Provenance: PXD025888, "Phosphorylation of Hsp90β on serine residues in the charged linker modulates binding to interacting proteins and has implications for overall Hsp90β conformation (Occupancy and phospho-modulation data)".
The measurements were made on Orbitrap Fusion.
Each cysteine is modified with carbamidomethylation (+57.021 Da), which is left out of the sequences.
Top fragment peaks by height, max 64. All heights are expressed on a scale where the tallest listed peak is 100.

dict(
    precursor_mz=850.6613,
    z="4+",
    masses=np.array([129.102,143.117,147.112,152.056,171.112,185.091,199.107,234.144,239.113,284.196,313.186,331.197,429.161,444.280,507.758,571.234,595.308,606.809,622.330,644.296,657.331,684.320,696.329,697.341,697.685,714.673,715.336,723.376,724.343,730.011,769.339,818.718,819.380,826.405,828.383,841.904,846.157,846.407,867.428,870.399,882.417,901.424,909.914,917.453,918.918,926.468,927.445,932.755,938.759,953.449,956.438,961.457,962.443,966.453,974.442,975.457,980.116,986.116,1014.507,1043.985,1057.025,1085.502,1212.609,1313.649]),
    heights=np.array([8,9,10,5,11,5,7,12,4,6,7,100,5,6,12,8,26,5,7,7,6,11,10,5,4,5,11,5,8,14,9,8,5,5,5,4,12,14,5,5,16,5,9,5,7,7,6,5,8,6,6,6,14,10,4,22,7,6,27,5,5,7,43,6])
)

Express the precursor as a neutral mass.
It comes to 3398.616 Da, via (m/z − 1.00728) × 4.

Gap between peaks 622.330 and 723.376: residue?
The gap comes to 101.046. The residue that fits is threonine (T), residue mass 101.048.

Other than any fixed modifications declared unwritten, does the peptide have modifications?
Yes. Modification list: phosphorylation on S12.

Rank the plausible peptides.
GLLSNHTGSPRS(ph)PSTTYLHTPTPSEDAAIPSK, probability 0.85; else GLLSNHTGS(ph)PRSPSTTYLHTPTPSEDAAIPSK, probability 0.10

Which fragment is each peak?
129.102 y1-H2O, 143.117 a2, 147.112 y1, 171.112 b2, 185.091 int(SP), 199.107 int(TP), 234.144 y2, 239.113 int(HT), 284.196 b3, 313.186 y3-H2O, 331.197 y3, 429.161 int(PSED), 444.280 y4, 507.758 y10 2+, 571.234 int(PSEDAA), 595.308 b12-H3PO4 2+, 606.809 y12 2+, 622.330 b6, 644.296 b12 2+, 657.331 y13 2+, 696.329 b19 3+, 723.376 b7, 730.011 b20 3+, 846.157 parent-H2O 4+, 846.407 parent-NH3 4+, 867.428 b9, 909.914 b17-H2O 2+, 917.453 y9, 918.918 b17 2+, 926.468 b18-H3PO4 2+, 938.759 b26 3+, 962.443 b27 3+, 966.453 b18-H2O 2+, 975.457 b18 2+, 986.116 b28 3+, 1014.507 y10, 1043.985 b19 2+, 1057.025 y20 2+, 1085.502 b20-H2O 2+, 1212.609 y12, 1313.649 y13

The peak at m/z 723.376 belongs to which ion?
That's b7 at m/z 723.376, in other words the first 7 residues (GLLSNHT), charge 1+.

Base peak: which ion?
Ion: y3. m/z: 331.197. Corresponds to the last 3 residues (PSK), charge 1+.